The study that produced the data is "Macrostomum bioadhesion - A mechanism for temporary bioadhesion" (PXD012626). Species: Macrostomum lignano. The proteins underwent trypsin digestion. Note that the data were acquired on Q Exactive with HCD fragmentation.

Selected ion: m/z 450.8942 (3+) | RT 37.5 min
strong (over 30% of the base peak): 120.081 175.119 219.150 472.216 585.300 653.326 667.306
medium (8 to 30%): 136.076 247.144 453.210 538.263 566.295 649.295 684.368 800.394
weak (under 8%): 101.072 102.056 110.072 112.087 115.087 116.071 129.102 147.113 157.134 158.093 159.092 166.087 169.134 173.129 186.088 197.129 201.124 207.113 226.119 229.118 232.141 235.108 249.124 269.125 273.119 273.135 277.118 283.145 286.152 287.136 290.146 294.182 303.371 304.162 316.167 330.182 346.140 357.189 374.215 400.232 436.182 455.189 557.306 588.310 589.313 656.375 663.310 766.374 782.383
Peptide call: RAEDLVESFER - 0.99
Calculated monoisotopic mass: 1349.6575 Da; Precursor mass error: +2.4 ppm; Matched intensity: 60%; Cleavages seen: 8 of 10; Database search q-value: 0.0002; Measured neutral mass: 1349.661 Da; Order taken from the database: R1-E3
Interpreted peaks:
  102.056 imm E
  112.087 imm R-NH3
  120.081 imm F
  158.093 y1-NH3
  175.119 y1
  201.124 DL-CO internal
  207.113 SF-CO internal
  226.119 y3^2
  229.118 DL internal
  235.108 SF internal
  249.124 FE-CO internal
  277.118 FE internal
  286.152 y2-H2O
  287.136 y2-NH3
  304.162 y2
  357.189 b3
  455.189 b4-NH3
  472.216 b4
  538.263 y4
  557.306 a5
  585.300 b5
  649.295 y5-H2O
  656.375 a6
  667.306 y5
  684.368 b6
  766.374 y6